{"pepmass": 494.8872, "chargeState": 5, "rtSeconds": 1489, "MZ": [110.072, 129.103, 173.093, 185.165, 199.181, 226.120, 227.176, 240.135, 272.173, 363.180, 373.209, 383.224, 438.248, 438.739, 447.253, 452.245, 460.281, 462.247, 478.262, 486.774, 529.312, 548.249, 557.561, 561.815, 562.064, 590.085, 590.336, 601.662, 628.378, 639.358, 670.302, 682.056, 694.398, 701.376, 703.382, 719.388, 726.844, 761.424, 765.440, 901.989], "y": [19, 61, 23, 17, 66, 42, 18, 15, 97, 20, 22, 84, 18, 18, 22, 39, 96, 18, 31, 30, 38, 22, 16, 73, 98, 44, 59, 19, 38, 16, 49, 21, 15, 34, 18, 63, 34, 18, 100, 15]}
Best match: LLAEKLTANEHEKLIDKYLTK [0.90]
Modified residues: none | Formula: C112H188N28O34 | Monoisotopic mass: 2469.3843 Da | Matched intensity: 16% | Taxon: Nitratidesulfovibrio vulgaris | Observed mass: 2469.400 Da | Residues whose order the peaks leave open: A3-E4, T7-E10, H11-K21
Labelled peaks: 110.072: H immonium; 129.103: y1-H2O; 199.181: a2; 227.176: b2; 601.662: y15^3; 639.358: y16^3; 682.056: y17^3; 694.398: y11^2; 901.989: y15^2

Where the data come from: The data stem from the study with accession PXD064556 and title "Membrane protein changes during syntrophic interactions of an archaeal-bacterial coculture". The study covers Nitratidesulfovibrio vulgaris str. Hildenborough and Methanococcus maripaludis S2. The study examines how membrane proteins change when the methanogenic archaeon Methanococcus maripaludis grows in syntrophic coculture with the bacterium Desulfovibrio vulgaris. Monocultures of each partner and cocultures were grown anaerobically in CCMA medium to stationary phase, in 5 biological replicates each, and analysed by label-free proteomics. The sample: material: whole cells; medium: CCMA medium, anaerobic, 37 °C; time: stationary phase. Proteins were subjected to digestion with trypsin. Spectra were recorded on Orbitrap Exploris 480 using HCD fragmentation.